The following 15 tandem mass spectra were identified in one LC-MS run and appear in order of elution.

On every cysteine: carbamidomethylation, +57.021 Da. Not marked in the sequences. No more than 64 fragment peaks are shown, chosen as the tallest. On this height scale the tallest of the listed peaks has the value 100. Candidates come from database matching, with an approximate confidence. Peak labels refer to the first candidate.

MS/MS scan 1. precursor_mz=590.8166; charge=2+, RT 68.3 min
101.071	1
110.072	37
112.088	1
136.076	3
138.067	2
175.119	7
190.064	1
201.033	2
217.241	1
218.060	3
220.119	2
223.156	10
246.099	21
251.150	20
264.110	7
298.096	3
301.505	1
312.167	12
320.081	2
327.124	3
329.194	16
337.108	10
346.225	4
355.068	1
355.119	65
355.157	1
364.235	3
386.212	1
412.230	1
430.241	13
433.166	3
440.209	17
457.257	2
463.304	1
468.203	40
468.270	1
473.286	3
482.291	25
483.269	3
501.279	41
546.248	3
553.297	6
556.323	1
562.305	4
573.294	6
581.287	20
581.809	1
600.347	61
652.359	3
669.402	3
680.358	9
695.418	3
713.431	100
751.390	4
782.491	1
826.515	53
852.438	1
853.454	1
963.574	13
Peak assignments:
- y7, 713.431
- b3, 355.119
- y6, 600.347
- y8, 826.515
- y5, 501.279
- b4, 468.203
- H immonium, 110.072
- y9++, 482.291
- b5, 581.287
- int. HL, 251.150
- a4, 440.209
- y3, 329.194
- y4, 430.241
- y9, 963.574
- y3-NH3, 312.167
- b3-H2O, 337.108
- int. HL-CO, 223.156
- b6, 680.358
- y1, 175.119
- y10-H2O++, 553.297
- b7, 751.390
- y10++, 562.305
- int. HLL, 364.235
- y9-H2O++, 473.286
- a3, 327.124
- y5-H2O, 483.269
- int. CH, 298.096
- y7-H2O, 695.418
- a6, 652.359
- b2, 218.060
- b8, 852.438
- p-H2O++, 581.809
- a2, 190.064
- int. HLLV, 463.304
- y4-H2O, 412.230
- R-NH3 immonium, 112.088
Best match: GCHLLVATPGR (98%)
Mass error: +0.3 ppm; Order not shown by the fragments: P9-G10

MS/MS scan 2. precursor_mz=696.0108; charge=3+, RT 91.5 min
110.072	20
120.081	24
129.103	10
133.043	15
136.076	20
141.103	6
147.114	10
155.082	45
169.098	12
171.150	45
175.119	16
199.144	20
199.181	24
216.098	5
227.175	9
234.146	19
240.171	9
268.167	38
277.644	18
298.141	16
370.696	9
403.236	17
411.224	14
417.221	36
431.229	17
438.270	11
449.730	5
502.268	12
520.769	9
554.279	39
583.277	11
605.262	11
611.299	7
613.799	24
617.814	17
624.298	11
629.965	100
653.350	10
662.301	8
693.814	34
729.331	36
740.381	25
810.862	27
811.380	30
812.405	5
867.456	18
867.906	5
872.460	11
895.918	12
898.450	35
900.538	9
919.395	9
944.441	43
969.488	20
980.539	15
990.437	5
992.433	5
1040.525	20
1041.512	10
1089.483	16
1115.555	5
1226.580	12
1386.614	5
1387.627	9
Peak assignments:
- y19+++, 629.965
- int. PG, 155.082
- a2, 171.150
- y19++, 944.441
- y5, 554.279
- int. PGL, 268.167
- y4, 417.221
- y15++, 729.331
- y9, 898.450
- y14++, 693.814
- y16++, 810.862
- y7, 740.381
- y13++, 613.799
- H immonium, 110.072
- y11, 1040.525
- b2, 199.144
- Y immonium, 136.076
- y10, 969.488
- y5++, 277.644
- int. PGLY, 431.229
- y1, 175.119
- C(cam) immonium, 133.043
- y18++, 895.918
- y13, 1226.580
- int. PGLYA, 502.268
- y6, 653.350
- y7++, 370.696
- y11++, 520.769
- int. PGLYAC, 662.301
- y9++, 449.730
- y14, 1386.614
Best match: VVPGLYACGEAASASVHGANR (99%)
Mass error: +2.1 ppm; Order not shown by the fragments: G4-L5, G9-E10, S13-A14, G18-N20

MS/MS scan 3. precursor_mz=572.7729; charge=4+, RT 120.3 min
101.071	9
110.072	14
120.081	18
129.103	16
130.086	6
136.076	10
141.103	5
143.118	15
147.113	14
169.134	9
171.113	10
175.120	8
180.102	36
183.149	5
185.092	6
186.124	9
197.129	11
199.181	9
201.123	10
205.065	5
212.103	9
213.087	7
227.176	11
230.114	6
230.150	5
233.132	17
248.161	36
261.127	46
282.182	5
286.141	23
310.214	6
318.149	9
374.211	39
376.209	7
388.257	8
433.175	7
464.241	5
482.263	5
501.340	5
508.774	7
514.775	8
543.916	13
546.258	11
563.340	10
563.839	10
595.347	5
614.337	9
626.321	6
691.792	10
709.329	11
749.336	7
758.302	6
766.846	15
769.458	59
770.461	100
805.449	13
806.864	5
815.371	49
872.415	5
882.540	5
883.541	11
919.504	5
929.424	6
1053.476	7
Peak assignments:
- y7, 815.371
- b2, 261.127
- int. GLD, 286.141
- a2, 233.132
- y1-H2O, 129.103
- y14++, 766.846
- y1, 147.113
- H immonium, 110.072
- y15+++, 543.916
- b2-CH4SO, 197.129
- y13++, 709.329
- b5, 546.258
- Y immonium, 136.076
- b3, 318.149
- y9, 1053.476
- int. M(ox)GLD, 433.175
- y1-NH3, 130.086
- y17++, 929.424
- y15-NH3++, 806.864
- b5-CH4SO, 482.263
- b6-CH4SO, 595.347
Best match: IM(ox)GLDLPDGGHLTHGYM(ox)SDVK (99%)
Mass error: +0.5 ppm; Order not shown by the fragments: I1-M2, G9-L12, T13-H14, G15-V20

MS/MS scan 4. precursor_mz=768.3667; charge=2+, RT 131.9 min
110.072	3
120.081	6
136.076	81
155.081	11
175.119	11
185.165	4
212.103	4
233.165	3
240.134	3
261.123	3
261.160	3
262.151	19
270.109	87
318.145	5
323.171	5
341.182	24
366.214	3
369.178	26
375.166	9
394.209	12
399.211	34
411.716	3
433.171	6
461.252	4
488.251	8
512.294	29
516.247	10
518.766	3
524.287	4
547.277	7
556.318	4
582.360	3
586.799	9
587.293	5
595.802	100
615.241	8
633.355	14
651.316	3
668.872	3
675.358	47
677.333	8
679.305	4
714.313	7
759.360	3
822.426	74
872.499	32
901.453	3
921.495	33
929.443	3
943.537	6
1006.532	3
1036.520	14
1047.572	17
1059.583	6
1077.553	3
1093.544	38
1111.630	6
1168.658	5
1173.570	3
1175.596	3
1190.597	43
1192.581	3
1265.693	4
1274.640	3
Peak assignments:
- y10++, 595.802
- int. PGD, 270.109
- Y immonium, 136.076
- y6, 822.426
- y5, 675.358
- y10, 1190.597
- y9, 1093.544
- y3, 399.211
- y7, 921.495
- y4, 512.294
- int. PGDV, 369.178
- y2, 262.151
- y8, 1036.520
- y1, 175.119
- a2, 155.081
- int. PGDVF, 516.247
- y10-H2O++, 586.799
- b6, 615.241
- y11++, 677.333
- y9++, 547.277
- b7, 714.313
- F immonium, 120.081
- int. YPGD, 433.171
- a3, 318.145
- y10-NH3++, 587.293
- int. PGDVFY, 679.305
- y7++, 461.252
- int. YP, 261.123
- y6++, 411.716
- H immonium, 110.072
- p-H2O++, 759.360
- y10-NH3, 1173.570
- y8++, 518.766
Best match: (pyro)-QAYPGDVFYLHSR (99%)
Mass error: -1.1 ppm; Order not shown by the fragments: Q1-A2

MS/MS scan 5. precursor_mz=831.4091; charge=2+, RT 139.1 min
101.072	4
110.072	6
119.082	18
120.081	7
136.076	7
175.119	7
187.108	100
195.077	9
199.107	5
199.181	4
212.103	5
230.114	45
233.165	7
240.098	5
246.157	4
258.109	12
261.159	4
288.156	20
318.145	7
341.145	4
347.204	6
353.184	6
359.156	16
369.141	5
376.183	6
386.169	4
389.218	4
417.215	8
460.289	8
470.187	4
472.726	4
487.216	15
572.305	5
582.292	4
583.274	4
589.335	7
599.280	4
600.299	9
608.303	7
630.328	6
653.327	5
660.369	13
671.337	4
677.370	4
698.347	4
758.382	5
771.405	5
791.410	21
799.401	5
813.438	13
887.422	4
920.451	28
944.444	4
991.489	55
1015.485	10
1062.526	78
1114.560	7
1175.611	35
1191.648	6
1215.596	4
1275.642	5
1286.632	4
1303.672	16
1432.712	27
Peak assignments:
- y10, 1062.526
- y9, 991.489
- b2, 230.114
- y11, 1175.611
- y8, 920.451
- y13, 1432.712
- y7, 791.410
- b3, 359.156
- y12, 1303.672
- b4, 487.216
- y6, 660.369
- int. QE, 258.109
- b5, 600.299
- y4, 460.289
- y1, 175.119
- y5, 589.335
- y3, 347.204
- b2-H2O, 212.103
- b6-H2O, 653.327
- int. QE-H2O, 240.098
- y5-NH3, 572.305
- b4-NH3, 470.187
- int. QEQ, 386.169
- b5-H2O, 582.292
- b3-H2O, 341.145
- y2, 246.157
- Q immonium, 101.072
- b6, 671.337
- b5-NH3, 583.274
- y12-NH3, 1286.632
Best match: TQEQLAAEMAELTAR (99%)
Mass error: -3.2 ppm; Order not shown by the fragments: T1-Q2

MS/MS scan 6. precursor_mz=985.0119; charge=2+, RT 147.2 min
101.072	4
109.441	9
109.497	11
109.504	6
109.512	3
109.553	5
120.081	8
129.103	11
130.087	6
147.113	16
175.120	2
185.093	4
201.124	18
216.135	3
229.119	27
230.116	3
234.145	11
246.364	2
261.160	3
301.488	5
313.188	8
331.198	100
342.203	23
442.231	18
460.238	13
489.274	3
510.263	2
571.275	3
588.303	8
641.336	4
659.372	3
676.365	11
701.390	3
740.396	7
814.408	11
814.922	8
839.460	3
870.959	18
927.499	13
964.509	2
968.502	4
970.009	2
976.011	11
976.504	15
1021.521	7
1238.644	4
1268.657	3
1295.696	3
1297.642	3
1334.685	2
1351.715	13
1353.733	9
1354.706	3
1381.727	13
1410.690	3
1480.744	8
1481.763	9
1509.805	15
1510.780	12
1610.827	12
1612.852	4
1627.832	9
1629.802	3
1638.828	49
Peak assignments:
- y3, 331.198
- b14, 1638.828
- b2, 229.119
- b3, 342.203
- a2, 201.124
- y4-H2O, 442.231
- y15++, 870.959
- y1, 147.113
- b13, 1509.805
- p-NH3++, 976.504
- y4, 460.238
- b12, 1381.727
- y16++, 927.499
- y12, 1351.715
- y14-NH3, 1610.827
- y14++, 814.408
- y1-H2O, 129.103
- y2, 234.145
- p-H2O++, 976.011
- y12++, 676.365
- y14, 1627.832
- a12, 1353.733
- y3-H2O, 313.188
- y5, 588.303
- F immonium, 120.081
- y13, 1480.744
- y1-NH3, 130.087
- Q immonium, 101.072
- int. PS, 185.093
- b9-NH3, 968.502
- y2-H2O, 216.135
- int. LF, 261.160
- b11, 1268.657
- b4, 489.274
- y5-NH3, 571.275
- y6, 701.390
- y12-NH3, 1334.685
Best match: DILFEGGPRPWIQEPSK (99%)
Mass error: -0.6 ppm; Order not shown by the fragments: G6-W11

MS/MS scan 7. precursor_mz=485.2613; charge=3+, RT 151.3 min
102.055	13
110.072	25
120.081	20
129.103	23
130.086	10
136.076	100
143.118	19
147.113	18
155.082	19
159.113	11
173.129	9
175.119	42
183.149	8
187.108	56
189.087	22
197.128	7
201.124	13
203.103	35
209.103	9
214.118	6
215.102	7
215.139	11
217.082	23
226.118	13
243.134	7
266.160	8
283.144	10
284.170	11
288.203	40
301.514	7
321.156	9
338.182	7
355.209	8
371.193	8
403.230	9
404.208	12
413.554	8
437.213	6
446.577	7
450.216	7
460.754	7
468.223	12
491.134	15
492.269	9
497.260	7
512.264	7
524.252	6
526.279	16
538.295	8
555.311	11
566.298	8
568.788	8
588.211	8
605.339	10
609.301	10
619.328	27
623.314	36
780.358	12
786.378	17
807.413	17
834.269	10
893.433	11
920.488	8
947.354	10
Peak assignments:
- Y immonium, 136.076
- y1, 175.119
- y2, 288.203
- y5, 623.314
- y6, 786.378
- E immonium, 102.055
- b5, 555.311
- y3, 403.230
- b3, 371.193
- y4, 566.298
Best match: QELIALYGYDIR (99%)
Mass error: +0.5 ppm; Order not shown by the fragments: Q1-L3, I4-A5

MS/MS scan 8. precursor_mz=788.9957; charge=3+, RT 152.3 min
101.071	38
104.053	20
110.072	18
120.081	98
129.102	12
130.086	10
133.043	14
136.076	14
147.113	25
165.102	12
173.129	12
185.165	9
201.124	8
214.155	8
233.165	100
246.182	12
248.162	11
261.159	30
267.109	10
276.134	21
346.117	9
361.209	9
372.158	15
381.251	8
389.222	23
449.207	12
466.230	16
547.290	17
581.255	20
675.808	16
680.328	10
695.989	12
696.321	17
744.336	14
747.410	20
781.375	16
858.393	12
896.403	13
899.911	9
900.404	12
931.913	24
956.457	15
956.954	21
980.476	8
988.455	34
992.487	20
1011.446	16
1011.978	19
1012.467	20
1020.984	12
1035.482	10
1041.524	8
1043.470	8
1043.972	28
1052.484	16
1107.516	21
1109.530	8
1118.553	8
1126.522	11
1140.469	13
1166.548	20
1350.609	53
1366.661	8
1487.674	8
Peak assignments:
- F immonium, 120.081
- Q immonium, 101.071
- y1, 147.113
- y10, 1107.516
- y6, 747.410
- y9, 992.487
- M immonium, 104.053
- y4, 547.290
- C(cam) immonium, 133.043
- y2, 246.182
- y1-H2O, 129.102
- y1-NH3, 130.086
- y3, 361.209
- b3, 346.117
Best match: ANCSQFCTTGMDGGMSIWDVK (90%)
Mass error: +0.4 ppm; Order not shown by the fragments: A1-C3, S4-M11, G13-M15, S16-I17

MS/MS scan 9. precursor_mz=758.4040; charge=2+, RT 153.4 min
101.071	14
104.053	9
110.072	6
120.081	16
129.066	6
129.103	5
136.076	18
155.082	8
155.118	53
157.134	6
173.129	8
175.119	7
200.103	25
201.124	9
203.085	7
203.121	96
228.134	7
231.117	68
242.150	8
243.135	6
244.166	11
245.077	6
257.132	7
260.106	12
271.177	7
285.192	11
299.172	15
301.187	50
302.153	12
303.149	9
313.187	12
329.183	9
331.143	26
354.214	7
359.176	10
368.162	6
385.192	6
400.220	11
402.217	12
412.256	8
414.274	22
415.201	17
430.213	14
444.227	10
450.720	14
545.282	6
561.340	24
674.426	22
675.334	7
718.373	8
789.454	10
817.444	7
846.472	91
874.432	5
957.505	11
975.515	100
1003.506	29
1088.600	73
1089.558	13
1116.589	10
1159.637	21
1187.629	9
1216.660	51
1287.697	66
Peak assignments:
- a3, 301.187
- y9, 1003.506
- Q immonium, 101.071
- b4, 400.220
- y10, 1116.589
- y11, 1187.629
- b3, 329.183
- b2, 201.124
- y6, 718.373
- a2, 173.129
- y1, 175.119
- y7, 817.444
Best match: SLQALGEVIEAETR (90%)
Mass error: -0.4 ppm; Order not shown by the fragments: S1-L2, G6-E7, I9-T13

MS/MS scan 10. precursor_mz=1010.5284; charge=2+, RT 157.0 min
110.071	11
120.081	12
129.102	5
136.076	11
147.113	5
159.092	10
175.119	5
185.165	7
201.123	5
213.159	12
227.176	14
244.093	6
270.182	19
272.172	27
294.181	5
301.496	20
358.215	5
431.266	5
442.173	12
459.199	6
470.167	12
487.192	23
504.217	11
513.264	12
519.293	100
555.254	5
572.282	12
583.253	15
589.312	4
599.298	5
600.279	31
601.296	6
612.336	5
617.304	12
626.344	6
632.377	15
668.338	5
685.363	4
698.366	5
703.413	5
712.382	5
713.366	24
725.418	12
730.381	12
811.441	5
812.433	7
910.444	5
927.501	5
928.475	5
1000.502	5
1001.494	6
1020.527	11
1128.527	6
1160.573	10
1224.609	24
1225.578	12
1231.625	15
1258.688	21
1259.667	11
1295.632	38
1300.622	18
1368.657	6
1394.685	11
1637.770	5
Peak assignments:
- y5, 519.293
- y13, 1295.632
- y12, 1224.609
- b3, 270.182
- b13-NH3, 1300.622
- y6, 632.377
- y13-CH4SO, 1231.625
- b2, 213.159
- F immonium, 120.081
- b7, 725.418
- y14, 1394.685
- y10, 1020.527
- a2, 185.165
- b6, 626.344
- y1, 147.113
- y16, 1637.770
- y1-H2O, 129.102
- y2, 294.181
- y7, 703.413
- b10, 1000.502
Best match: IVGLDQVAGM(ox)SETALPGAFK (99%)
Mass error: +3.7 ppm; Order not shown by the fragments: I1-V2, D5-Q6, G9-M10, S11-T13, P16-A18

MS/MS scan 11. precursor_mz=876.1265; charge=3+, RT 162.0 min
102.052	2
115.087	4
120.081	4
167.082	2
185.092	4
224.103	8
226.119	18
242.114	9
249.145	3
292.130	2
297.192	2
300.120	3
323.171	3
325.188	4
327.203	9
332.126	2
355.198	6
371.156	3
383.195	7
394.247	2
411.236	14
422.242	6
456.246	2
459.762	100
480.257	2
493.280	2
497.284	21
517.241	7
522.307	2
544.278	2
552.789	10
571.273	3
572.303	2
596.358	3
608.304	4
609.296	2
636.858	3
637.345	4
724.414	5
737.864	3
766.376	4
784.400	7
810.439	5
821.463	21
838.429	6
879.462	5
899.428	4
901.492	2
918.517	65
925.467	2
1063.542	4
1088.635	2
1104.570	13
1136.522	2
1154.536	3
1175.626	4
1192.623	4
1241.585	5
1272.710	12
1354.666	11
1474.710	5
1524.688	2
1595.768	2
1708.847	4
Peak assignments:
- y10++, 459.762
- y10, 918.517
- y9, 821.463
- y5, 497.284
- int. PQ, 226.119
- y9++, 411.236
- y14, 1272.710
- b14, 1354.666
- int. PSG, 242.114
- int. PSG-H2O, 224.103
- b8, 784.400
- b5, 517.241
- int. PGID, 383.195
- int. GLPS, 355.198
- int. PPGAV, 422.242
- y8, 724.414
- b13, 1241.585
- int. PQPGID, 608.304
- b18, 1708.847
- int. PS, 185.092
- F immonium, 120.081
- int. PGAV, 325.188
- b9, 899.428
- y6, 596.358
- int. DPS, 300.120
- y14++, 636.858
- int. PQP, 323.171
- y5++, 249.145
- y5-NH3, 480.257
- int. PSTGL, 456.246
- b17, 1595.768
- int. PQPGI, 493.280
- int. PS-H2O, 167.082
- y10-NH3, 901.492
- b3, 292.130
Best match: SGFPQPGIDPSTGLPSGLPPGAVPPGAR (90%)
Mass error: +1.0 ppm; Order not shown by the fragments: S1-F3, P4-Q5, P6-I8, P10-G13, P15-G17, G21-A22, P24-R28

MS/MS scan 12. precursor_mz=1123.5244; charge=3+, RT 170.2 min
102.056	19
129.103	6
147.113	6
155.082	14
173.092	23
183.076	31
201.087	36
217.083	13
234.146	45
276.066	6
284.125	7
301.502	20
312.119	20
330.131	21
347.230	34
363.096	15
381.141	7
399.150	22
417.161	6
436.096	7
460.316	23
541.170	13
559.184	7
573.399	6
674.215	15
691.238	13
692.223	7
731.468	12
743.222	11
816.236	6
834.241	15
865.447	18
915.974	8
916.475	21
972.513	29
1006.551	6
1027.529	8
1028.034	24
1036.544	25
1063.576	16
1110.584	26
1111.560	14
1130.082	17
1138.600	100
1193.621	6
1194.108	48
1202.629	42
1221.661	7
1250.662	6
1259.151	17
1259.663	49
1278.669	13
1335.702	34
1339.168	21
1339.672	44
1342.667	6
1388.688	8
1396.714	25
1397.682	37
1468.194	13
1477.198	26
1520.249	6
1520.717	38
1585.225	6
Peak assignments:
- y25++, 1259.663
- y24-H2O++, 1194.108
- y2, 234.146
- y26++, 1339.672
- y29++, 1520.717
- b2, 201.087
- y3, 347.230
- b2-H2O, 183.076
- y28++, 1477.198
- y22++, 1110.584
- y21-H2O++, 1028.034
- y4, 460.316
- a2, 173.092
- y19++, 916.475
- a1, 102.056
- y23-H2O++, 1130.082
- int. SCD, 363.096
- int. TD, 217.083
- y28-H2O++, 1468.194
- y7, 731.468
- int. CDC, 436.096
- y1, 147.113
- int. CD, 276.066
- y1-H2O, 129.103
- y5, 573.399
- y25-H2O++, 1250.662
Best match: EAKSCDCLQGFQLTHSLGGGTDSGMGTLLISK (90%)
Mass error: -9.9 ppm; Order not shown by the fragments: E1-A2, C5-D6, L8-G10, F11-L13, T14-M25, G26-T27

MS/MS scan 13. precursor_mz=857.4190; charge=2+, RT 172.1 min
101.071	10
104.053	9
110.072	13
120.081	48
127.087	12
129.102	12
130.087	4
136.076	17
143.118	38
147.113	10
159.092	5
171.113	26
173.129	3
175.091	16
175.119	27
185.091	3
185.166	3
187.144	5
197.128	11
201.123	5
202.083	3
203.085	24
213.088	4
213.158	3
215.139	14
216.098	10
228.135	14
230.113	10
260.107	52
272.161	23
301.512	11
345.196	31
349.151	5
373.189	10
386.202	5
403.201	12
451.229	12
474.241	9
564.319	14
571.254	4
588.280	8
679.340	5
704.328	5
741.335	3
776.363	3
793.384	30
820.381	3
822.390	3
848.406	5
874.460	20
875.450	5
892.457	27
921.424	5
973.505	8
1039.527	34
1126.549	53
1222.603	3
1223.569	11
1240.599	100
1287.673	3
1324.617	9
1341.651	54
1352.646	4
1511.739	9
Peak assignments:
- y10, 1240.599
- y11, 1341.651
- y9, 1126.549
- b3, 260.107
- F immonium, 120.081
- int. GI-CO, 143.118
- y8, 1039.527
- a4, 345.196
- y6, 793.384
- y7, 892.457
- y1, 175.119
- int. GI, 171.113
- b2, 203.085
- int. GIT, 272.161
- a2, 175.091
- y4, 564.319
- int. IT, 215.139
- y3, 451.229
- int. MGIT, 403.201
- int. IT-H2O, 197.128
- y10-NH3, 1223.569
- int. TN, 216.098
- b4, 373.189
- y13, 1511.739
- b5, 474.241
- M immonium, 104.053
- y11-NH3, 1324.617
- b6, 588.280
- int. GITN, 386.202
- int. NSF, 349.151
- p-H2O++, 848.406
- int. IT-CO, 187.144
- y5, 679.340
- b6-NH3, 571.254
- y6-NH3, 776.363
- y10-H2O, 1222.603
- b8, 822.390
- int. NS, 202.083
Best match: AMGITNSFVNDIFER (99%)
Mass error: +2.5 ppm; Order not shown by the fragments: A1-M2, F13-E14

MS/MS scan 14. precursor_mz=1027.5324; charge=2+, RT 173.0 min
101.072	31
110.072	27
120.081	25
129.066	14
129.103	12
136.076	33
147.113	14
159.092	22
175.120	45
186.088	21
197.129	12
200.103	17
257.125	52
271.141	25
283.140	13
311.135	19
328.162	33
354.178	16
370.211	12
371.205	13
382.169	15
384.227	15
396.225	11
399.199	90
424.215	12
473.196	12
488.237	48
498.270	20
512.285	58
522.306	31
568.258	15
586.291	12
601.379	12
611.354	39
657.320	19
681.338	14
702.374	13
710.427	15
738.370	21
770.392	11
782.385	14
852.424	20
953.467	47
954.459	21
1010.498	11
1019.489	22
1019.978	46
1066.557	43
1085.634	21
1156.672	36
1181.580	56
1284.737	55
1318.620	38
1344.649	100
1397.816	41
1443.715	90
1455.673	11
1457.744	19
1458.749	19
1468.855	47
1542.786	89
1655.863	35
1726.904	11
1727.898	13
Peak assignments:
- y11, 1344.649
- y12, 1443.715
- b5, 399.199
- y13, 1542.786
- b6, 512.285
- y10, 1181.580
- b3, 257.125
- y8, 953.467
- y1, 175.120
- y9, 1066.557
- b7, 611.354
- y14, 1655.863
- b4, 328.162
- Y immonium, 136.076
- y4, 522.306
- a2, 101.072
- int. AQA, 271.141
- F immonium, 120.081
- y7, 852.424
- b4-NH3, 311.135
- int. AQ, 200.103
- b8, 710.427
- int. QAAI, 384.227
- b5-NH3, 382.169
- b2, 129.066
- a5, 371.205
- y15 isotope, 1727.898
- y15, 1726.904
Best match: GAQAAIVVYDITNTDTFVR (99%)
Mass error: +1.1 ppm; Order not shown by the fragments: G1-A2, N13-D15, T16-V18

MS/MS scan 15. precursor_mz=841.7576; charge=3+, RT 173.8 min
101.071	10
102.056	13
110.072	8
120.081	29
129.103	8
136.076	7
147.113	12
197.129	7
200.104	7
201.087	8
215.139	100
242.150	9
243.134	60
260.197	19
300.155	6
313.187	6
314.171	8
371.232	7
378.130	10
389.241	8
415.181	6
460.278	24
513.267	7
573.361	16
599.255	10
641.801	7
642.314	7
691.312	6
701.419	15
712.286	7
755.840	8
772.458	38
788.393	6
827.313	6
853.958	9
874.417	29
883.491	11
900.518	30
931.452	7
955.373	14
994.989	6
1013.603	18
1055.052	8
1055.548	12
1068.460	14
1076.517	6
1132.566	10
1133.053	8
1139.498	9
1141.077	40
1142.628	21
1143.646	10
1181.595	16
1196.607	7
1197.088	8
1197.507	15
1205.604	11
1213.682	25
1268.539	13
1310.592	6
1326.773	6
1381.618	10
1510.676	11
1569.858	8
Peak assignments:
- a2, 215.139
- b2, 243.134
- y21++, 1141.077
- y7, 772.458
- y8, 900.518
- y11, 1213.682
- y4, 460.278
- y2, 260.197
- y9, 1013.603
- y5, 573.361
- b11, 1197.507
- y6, 701.419
- E immonium, 102.056
- y19++ isotope, 1055.548
- y1, 147.113
- y8-NH3, 883.491
- y22++, 1205.604
- b14, 1510.676
- b13, 1381.618
- y21-NH3++, 1132.566
- Q immonium, 101.071
- b11++, 599.255
- y15++, 853.958
- int. QI, 242.150
- int. IAE, 314.171
- b14++, 755.840
- y19++, 1055.052
- int. AE, 201.087
- H immonium, 110.072
- y22-NH3++, 1197.088
- y3, 389.241
- y1-H2O, 129.103
- y14, 1569.858
- y3-H2O, 371.232
- int. QA, 200.104
- y12, 1326.773
- b12, 1310.592
- b3, 300.155
- b13++, 691.312
- b4, 415.181
- int. QIA, 313.187
Best match: LEGDSSDLHDQIAELQAQIAELK (99%)
Mass error: +0.4 ppm; Order not shown by the fragments: S5-L8, D10-Q11

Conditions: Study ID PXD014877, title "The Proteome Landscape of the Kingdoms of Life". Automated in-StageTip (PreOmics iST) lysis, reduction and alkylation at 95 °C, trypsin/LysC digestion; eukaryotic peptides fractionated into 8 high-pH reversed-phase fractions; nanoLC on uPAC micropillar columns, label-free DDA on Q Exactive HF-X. The sample: organism: Gallus gallus; fraction: high-pH fraction 7. The proteins were cleaved with trypsin. Fragmentation used: HCD.